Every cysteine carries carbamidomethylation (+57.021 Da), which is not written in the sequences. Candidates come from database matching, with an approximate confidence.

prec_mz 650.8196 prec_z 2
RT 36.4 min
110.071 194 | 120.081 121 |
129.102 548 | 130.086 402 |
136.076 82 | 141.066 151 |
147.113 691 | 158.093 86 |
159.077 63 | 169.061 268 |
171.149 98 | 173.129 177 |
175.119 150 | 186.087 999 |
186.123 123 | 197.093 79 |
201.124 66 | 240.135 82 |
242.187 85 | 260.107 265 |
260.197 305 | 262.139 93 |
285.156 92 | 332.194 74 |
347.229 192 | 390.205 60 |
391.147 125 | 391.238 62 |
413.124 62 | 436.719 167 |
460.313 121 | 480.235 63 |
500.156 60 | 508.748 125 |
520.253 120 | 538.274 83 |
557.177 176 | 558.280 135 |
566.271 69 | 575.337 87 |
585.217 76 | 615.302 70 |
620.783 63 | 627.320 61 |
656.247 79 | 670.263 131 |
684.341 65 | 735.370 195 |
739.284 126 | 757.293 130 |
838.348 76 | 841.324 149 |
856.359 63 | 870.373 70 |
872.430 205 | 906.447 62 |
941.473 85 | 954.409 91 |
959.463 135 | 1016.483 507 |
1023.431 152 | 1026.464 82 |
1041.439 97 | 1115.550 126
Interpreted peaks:
m/z 110.071: immonium H
m/z 129.102: y1-H2O
m/z 130.086: y1-NH3
m/z 147.113: y1
m/z 158.093: a2
m/z 169.061: b2-NH3
m/z 173.129: int(LS-CO)
m/z 186.087: b2
m/z 201.124: int(LS)
m/z 242.187: y2-H2O
m/z 260.197: y2
m/z 285.156: b3
m/z 347.229: y3
m/z 413.124: int(HCD)
m/z 436.719: y7^2
m/z 460.313: y4
m/z 480.235: y8^2
m/z 500.156: int(SHCD)
m/z 508.748: y9^2
m/z 538.274: a6
m/z 558.280: y10^2
m/z 566.271: b6
m/z 575.337: y5
m/z 615.302: y11^2
m/z 735.370: y6
m/z 841.324: b8
m/z 872.430: y7
m/z 954.409: b9
m/z 959.463: y8
m/z 1016.483: y9
m/z 1023.431: b10-H2O
m/z 1041.439: b10
m/z 1115.550: y10
Suggested sequence: ANVGSHCDLSLK
Confidence in the match: 99%
Not ruled out: none
Calculated monoisotopic mass: 1299.6241 Da
Mass error: +0.4 ppm
Organism: Homo sapiens
Observed mass: 1299.625 Da
Order not shown by the fragments: none

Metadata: The sample comes from Homo sapiens. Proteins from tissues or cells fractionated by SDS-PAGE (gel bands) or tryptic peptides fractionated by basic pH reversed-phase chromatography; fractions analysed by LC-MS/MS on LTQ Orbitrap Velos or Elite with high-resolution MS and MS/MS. Conditions of this sample: clinical group: histologically normal; time: adult; material: urinary bladder; extract: basic reversed-phase peptide fractionation; method: basic reversed-phase fractionation, LTQ Orbitrap Elite; fraction: 06. Spectra were acquired by HCD fragmentation.